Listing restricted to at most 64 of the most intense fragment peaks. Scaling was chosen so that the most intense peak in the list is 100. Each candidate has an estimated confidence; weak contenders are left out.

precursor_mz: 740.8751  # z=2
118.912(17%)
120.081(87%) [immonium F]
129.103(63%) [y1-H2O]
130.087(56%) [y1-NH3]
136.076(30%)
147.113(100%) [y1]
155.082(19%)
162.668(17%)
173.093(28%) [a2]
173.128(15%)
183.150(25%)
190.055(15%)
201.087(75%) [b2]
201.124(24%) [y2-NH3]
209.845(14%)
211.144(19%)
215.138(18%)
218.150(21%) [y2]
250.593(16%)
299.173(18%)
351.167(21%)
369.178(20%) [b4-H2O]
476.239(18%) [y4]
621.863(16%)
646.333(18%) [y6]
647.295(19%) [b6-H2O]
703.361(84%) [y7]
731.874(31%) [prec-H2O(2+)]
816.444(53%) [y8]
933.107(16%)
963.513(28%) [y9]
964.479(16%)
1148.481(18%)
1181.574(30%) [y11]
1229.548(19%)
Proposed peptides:
- Q(deam)AVSMFLGAVEEAK, 99%
Formula: C65H105N15O22S
Precursor error: +5.2 ppm
Intensity explained: 70%
Bond coverage: 9 of 13
Protein: Alpha-aminoadipic semialdehyde dehydrogenase (ALDH7A1, P49419)
Order not fixed by the main ion series: Q1-A2, S4-M5, A9-V10

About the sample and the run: The origin of the sample is Homo sapiens. Conditions of this sample: method: Q Exactive, LC-MS/MS. The proteins were cleaved with trypsin. Fragmentation by HCD.